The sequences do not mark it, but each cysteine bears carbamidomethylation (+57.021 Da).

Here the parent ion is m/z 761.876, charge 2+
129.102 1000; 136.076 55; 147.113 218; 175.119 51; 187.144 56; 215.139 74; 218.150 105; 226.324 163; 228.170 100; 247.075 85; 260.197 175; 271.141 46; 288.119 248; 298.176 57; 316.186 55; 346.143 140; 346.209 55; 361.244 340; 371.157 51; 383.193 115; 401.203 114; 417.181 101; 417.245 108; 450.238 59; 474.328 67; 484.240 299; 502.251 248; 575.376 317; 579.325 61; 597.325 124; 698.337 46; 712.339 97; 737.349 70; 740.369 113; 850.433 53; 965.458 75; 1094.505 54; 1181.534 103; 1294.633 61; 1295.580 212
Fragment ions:
y1: 147.113
y2: 218.150
y4: 450.238
y7: 737.349
y8: 850.433
y9: 965.458
y10: 1094.505
y11: 1181.534
y12: 1295.580
y13^2: 712.339
b2: 228.170
y1-18: 129.102
internal SAE: 288.119
internal LSAE: 401.203
Peptide call: VKNSEDLSAETMAK (confidence 99%)
Chemical formula: C62H107N17O25S; Calculated mass: 1521.7345 Da; Explained intensity: 45%; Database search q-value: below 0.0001; Protein's organism: Rattus norvegicus; Observed mass: 1521.737 Da

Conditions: Source species: Rattus norvegicus. Sample details: strain: Brown Norway; material: visual cortex; treatment: orchiectomy. The peptides come from proteins digested with trypsin. Recorded on Orbitrap Exploris 480.